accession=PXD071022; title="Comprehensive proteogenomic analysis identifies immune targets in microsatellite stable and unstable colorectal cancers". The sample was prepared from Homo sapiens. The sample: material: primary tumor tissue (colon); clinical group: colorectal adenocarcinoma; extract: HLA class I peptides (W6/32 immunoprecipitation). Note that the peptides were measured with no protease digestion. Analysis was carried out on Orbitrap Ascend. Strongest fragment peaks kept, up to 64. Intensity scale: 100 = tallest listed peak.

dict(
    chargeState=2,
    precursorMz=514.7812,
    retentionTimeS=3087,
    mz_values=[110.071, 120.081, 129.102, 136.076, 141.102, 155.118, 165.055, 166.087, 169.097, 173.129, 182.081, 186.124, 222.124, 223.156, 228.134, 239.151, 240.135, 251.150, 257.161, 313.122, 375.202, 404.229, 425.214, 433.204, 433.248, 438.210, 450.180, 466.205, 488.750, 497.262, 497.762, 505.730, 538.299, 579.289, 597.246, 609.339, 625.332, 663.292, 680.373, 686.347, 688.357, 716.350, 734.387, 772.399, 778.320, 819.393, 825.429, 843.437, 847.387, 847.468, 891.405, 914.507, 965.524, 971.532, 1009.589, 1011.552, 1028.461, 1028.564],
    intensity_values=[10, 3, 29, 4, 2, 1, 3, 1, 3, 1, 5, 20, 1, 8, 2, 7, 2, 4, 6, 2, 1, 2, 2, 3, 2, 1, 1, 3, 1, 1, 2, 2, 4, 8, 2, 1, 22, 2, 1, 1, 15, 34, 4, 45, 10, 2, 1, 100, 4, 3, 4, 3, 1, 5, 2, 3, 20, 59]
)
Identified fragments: 182.081 [y1] | 425.214 [y3] | 538.299 [y4] | 625.332 [y5] | 772.399 [y6] | 843.437 [y7] | 971.532 [y8] | 186.124 [b2] | 257.161 [b3] | 404.229 [b4] | 825.429 [y7-H2O] | 169.097 [b2-NH3] | 239.151 [b3-H2O] | 240.135 [b3-NH3] | 120.081 [Imm-F] | 136.076 [Imm-Y]
ID: GKAFSLRSY (98%)
Formula: C47H73N13O13
Monoisotopic mass: 1027.5451 Da
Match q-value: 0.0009
Source protein: Zinc finger protein 397 (ZNF397, Q8NF99)
Protein's organism: Homo sapiens
Precursor neutral mass: 1027.548 Da
Order taken from the database: R7-S8
Another precursor seems to contribute: HIDVGGHMY (2+), giving 251.150 [b2] | 313.122 [y2] | 450.180 [y3] | 579.289 [b6] | 663.292 [y6] | 716.350 [b7] | 778.320 [y7] | 847.387 [b8] | 891.405 [y8]